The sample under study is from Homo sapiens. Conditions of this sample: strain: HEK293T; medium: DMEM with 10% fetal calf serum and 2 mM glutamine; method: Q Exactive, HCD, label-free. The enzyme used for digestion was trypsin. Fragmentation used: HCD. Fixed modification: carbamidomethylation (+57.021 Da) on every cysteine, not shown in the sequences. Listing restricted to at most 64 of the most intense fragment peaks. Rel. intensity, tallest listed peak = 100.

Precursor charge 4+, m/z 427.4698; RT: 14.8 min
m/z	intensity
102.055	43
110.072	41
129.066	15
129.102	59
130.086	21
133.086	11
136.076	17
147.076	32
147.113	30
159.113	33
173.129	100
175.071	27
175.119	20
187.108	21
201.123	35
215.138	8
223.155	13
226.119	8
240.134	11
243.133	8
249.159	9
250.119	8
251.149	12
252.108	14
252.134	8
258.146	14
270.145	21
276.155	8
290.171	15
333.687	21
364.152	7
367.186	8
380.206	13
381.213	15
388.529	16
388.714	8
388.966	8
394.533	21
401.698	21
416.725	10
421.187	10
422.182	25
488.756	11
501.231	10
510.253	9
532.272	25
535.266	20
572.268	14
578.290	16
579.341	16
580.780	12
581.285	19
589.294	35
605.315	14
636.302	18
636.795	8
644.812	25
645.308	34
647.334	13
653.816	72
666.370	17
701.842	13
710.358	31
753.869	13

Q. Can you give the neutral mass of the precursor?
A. First m/z − 1.00728, then × 4: 1705.850 Da.

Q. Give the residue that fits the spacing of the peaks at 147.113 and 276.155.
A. Peak-to-peak difference 129.042; matches glutamate (E), residue mass 129.043.

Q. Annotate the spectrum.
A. 147.113 [y1], 276.155 [y2], 647.334 [y5], 488.756 [y8^2], 532.272 [y9^2], 589.294 [y10^2], 653.816 [y11^2], 710.358 [y12^2], 753.869 [y13^2], 201.123 [b2], 129.102 [y1-18], 130.086 [y1-17], 258.146 [y2-18], 580.780 [y10-17^2], 644.812 [y11-18^2], 701.842 [y12-17^2], 270.145 [b3-18], 173.129 [a2], 501.231 [internal NEKE], 102.055 [Imm-E], 645.308 [y11-18^2 13C]

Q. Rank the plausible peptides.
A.
1) LSSLENSSNKNEKEK [99%]

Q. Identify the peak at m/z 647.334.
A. The identity of the m/z 647.334 peak is y5: the last 5 residues (NEKEK), charge 1+.

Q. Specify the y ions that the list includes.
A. y1, y2, y5, y8, y9, y10, y11, y12 and y13.

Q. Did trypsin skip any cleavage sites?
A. The peptide has 2, after K10 and K13.